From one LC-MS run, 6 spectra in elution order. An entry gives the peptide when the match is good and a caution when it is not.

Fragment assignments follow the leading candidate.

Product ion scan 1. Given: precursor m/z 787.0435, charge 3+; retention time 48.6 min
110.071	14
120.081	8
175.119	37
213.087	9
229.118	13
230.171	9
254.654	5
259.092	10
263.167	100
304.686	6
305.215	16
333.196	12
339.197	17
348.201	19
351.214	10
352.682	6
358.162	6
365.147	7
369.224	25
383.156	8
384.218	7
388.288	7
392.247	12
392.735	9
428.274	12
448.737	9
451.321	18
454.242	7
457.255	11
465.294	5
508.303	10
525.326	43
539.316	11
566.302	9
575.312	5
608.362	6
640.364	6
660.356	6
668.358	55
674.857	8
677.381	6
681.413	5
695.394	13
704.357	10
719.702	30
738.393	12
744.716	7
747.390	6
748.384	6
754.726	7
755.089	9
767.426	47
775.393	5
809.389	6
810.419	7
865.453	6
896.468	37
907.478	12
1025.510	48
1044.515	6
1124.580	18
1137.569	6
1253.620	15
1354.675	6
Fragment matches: 175.119 [y1 +R], 428.274 [y3 +PR], 525.326 [y4 +P], 263.167 [y4^2], 392.247 [b1 +(tmtpro)-S], 539.316 [b2 +F], 668.358 [b3 +E], 767.426 [b4 +V], 896.468 [b5 +E], 1025.510 [b6 +E], 1124.580 [b7 +V], 1253.620 [b8 +E], 1354.675 [b9 +T], 508.303 [y4-NH3], 254.654 [y4-NH3^2], 608.362 [y5-H2O], 304.686 [y5-H2O^2], 695.394 [y6-H3PO4], 348.201 [y6-H3PO4^2], 810.419 [y7-H3PO4], 907.478 [y8-H3PO4], 454.242 [y8-H3PO4^2], 1137.569 [y10-H3PO4], 640.364 [a3], 213.087 [internal PN(deam)], 229.118 [internal EV], 259.092 [internal EE], 351.214 [internal PPR], 358.162 [internal EVE], 120.081 [imm F], 305.215 [whole tag]
Candidate sequences:
1. (tmtpro)-SFEVEEVETPN(deam)S(ph)TPPRR: 90%

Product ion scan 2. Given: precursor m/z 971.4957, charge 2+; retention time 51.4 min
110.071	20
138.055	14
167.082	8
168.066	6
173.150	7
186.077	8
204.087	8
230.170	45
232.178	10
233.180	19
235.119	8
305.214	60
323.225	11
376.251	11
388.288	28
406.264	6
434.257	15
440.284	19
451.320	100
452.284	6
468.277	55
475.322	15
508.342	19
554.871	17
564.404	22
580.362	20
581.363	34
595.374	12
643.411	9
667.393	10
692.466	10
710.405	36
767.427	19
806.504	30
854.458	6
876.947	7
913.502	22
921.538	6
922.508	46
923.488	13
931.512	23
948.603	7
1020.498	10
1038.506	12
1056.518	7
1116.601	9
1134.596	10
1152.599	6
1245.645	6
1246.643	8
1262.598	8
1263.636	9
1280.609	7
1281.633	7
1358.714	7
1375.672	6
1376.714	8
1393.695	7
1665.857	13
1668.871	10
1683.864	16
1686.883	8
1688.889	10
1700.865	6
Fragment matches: 451.320 [y1 +K(tmtpro)], 564.404 [y2 +L], 692.466 [y3 +Q], 806.504 [y4 +N], 921.538 [y5 +D], 468.277 [b1 +(tmtpro)-Y], 581.363 [b2 +L], 710.405 [b3 +E], 767.427 [b4 +G], 854.458 [b5 +S], 923.488 [b6-H3PO4], 1038.506 [b7-H3PO4], 1280.609 [b9-H3PO4], 1393.695 [b10-H3PO4], 440.284 [a1], 922.508 [p-H3PO4^2], 305.214 [whole tag]
Candidate sequences:
1. (tmtpro)-YLEGSS(ph)DNQLK(tmtpro): 98%

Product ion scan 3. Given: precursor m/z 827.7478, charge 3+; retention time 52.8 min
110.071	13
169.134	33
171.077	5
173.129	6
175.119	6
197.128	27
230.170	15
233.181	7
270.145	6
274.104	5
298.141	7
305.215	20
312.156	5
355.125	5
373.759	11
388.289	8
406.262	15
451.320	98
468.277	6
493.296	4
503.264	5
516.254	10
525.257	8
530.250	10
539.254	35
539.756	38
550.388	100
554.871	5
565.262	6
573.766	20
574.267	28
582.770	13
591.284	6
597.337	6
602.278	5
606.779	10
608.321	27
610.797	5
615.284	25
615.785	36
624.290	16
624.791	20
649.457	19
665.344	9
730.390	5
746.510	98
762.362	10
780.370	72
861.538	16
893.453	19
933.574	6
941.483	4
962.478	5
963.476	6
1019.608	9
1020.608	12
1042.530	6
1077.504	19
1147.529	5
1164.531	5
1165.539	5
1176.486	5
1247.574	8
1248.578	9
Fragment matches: 451.320 [y1 +K(tmtpro)], 550.388 [y2 +V], 649.457 [y3 +V], 746.510 [y4 +P], 373.759 [y4^2], 861.538 [y5 +D], 1019.608 [y7 +SA], 406.262 [b1 +(tmtpro)-T], 493.296 [b2 +S], 608.321 [b3 +N(deam)], 665.344 [b4 +G], 780.370 [b5 +D], 893.453 [b6 +L], 762.362 [b5-H2O], 962.478 [b7-H2O], 1077.504 [b8-H2O], 1164.531 [b9-H2O], 169.134 [internal PV-CO], 197.128 [internal PV], 274.104 [internal SAD], 312.156 [internal DPV], 305.215 [whole tag], 1165.539 [b9-H2O isotope]
Candidate sequences:
1. (tmtpro)-TSN(deam)GDLSDST(ph)VSADPVVK(tmtpro): 90%

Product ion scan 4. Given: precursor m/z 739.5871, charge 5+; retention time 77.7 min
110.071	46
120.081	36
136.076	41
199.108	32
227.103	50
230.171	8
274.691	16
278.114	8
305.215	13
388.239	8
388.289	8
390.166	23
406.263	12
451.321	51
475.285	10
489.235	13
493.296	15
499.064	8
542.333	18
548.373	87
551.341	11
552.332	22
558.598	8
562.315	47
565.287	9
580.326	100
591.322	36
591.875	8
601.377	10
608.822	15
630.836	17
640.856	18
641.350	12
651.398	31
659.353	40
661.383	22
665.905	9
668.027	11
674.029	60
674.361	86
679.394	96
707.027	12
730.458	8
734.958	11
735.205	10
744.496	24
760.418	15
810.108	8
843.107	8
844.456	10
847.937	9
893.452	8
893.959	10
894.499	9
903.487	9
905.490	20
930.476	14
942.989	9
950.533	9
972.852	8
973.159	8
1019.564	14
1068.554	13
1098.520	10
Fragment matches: 451.321 [y1 +K(tmtpro)], 548.373 [y2 +P], 274.691 [y2^2], 744.496 [y4 +PV], 591.322 [y8^2], 640.856 [y9^2 +V], 893.452 [y13^2], 942.989 [y14^2 +V], 406.263 [b1 +(tmtpro)-T], 493.296 [b2 +S], 580.326 [b3 +S], 679.394 [b4 +V], 905.490 [b6 +PE], 1068.554 [b7 +Y], 847.937 [b12^2], 542.333 [y8-H3PO4^2], 844.456 [y13-H3PO4^2], 950.533 [y15-H3PO4^2], 475.285 [b2-H2O], 562.315 [b3-H2O], 661.383 [b4-H2O], 552.332 [a3], 651.398 [a4], 199.108 [internal PE-CO], 227.103 [internal PE], 278.114 [internal YN], 390.166 [internal PEY], 489.235 [internal VPEY], 110.071 [imm H], 120.081 [imm F], 136.076 [imm Y], 305.215 [whole tag], 893.959 [y13^2 isotope]
Candidate sequences:
1. (tmtpro)-TSSVPEYVYNLHLVENDFVGGRS(ph)PVPK(tmtpro) with an M+2 precursor: 95%

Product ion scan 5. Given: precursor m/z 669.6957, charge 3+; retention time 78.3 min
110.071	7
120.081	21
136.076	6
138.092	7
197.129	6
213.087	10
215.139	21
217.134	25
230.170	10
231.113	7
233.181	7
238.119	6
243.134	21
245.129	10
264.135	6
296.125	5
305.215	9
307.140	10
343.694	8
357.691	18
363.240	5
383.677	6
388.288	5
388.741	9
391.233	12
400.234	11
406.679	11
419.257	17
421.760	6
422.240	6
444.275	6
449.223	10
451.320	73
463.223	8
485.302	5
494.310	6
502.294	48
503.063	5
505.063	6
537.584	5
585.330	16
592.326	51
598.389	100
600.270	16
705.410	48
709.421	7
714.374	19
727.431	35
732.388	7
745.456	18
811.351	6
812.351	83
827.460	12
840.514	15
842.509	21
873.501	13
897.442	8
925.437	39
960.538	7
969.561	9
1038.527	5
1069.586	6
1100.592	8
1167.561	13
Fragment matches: 451.320 [y1 +K(tmtpro)], 598.389 [y2 +F], 727.431 [y3 +E], 840.514 [y4 +I], 969.561 [y5 +E], 419.257 [b1 +(tmtpro)-N], 600.270 [b2 +T(ph)], 812.351 [b4 +PD], 925.437 [b5 +I], 1038.527 [b6 +L], 1167.561 [b7 +E], 709.421 [y3-H2O], 502.294 [b2-H3PO4], 714.374 [b4-H3PO4], 827.460 [b5-H3PO4], 1069.586 [b7-H3PO4], 897.442 [a5], 213.087 [internal PD], 215.139 [internal LE-CO], 243.134 [internal LE], 120.081 [imm F], 305.215 [whole tag]
Candidate sequences:
1. (tmtpro)-NT(ph)PDILEIEFK(tmtpro): 99%

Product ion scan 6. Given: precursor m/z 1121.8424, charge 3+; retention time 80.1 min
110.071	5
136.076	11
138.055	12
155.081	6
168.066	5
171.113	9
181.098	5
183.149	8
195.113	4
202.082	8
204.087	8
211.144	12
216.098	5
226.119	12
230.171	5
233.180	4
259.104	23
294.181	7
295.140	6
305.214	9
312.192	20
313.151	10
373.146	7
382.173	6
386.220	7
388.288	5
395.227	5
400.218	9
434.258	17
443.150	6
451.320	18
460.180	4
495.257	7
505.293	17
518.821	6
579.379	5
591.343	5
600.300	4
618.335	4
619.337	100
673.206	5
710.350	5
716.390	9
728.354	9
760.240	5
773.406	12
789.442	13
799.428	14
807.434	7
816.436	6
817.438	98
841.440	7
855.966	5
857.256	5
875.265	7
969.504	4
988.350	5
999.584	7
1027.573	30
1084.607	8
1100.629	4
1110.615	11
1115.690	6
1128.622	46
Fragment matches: 434.258 [b1 +(tmtpro)-E], 505.293 [b2 +A], 619.337 [b3 +N], 716.390 [b4 +P], 817.438 [b5 +T], 1027.573 [b7 +PL], 1128.622 [b8 +T], 202.082 [y2-H3PO4], 259.104 [y3-H3PO4], 373.146 [y4-H3PO4], 460.180 [y5-H3PO4], 799.428 [b5-H2O], 1110.615 [b8-H2O], 591.343 [a3], 789.442 [a5], 999.584 [a7], 1100.629 [a8], 155.081 [internal PG], 171.113 [internal LG], 183.149 [internal PL-CO], 211.144 [internal PL], 216.098 [internal SQ], 226.119 [internal PGA], 294.181 [internal TPL-H2O], 295.140 [internal NPT-H2O], 312.192 [internal TPL], 313.151 [internal NPT], 136.076 [imm Y], 305.214 [whole tag]
Candidate sequences:
1. (tmtpro)-EANPTPLTPGASSLSQLGAYLDSDDSNGS(ph)N with an M+1 precursor: 80%

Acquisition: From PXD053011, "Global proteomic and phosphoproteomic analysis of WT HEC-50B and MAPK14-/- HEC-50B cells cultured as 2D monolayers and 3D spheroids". The sample is from Homo sapiens. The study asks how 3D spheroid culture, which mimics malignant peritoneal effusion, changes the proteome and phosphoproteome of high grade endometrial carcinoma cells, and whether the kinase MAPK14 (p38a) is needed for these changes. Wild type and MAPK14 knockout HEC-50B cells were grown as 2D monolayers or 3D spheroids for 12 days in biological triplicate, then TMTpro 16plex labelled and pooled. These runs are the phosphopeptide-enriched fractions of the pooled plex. Sample details: strain: HEC-50B; material: cells; time: 12 days culture; extract: phosphopeptides (Fe-NTA enrichment); mixed conditions: wild type and MAPK14 knockout, 2D monolayer and 3D spheroid; fraction: 4. Proteolytic enzyme: trypsin. Tandem mass spectra were obtained on Orbitrap Exploris 480 by means of HCD fragmentation.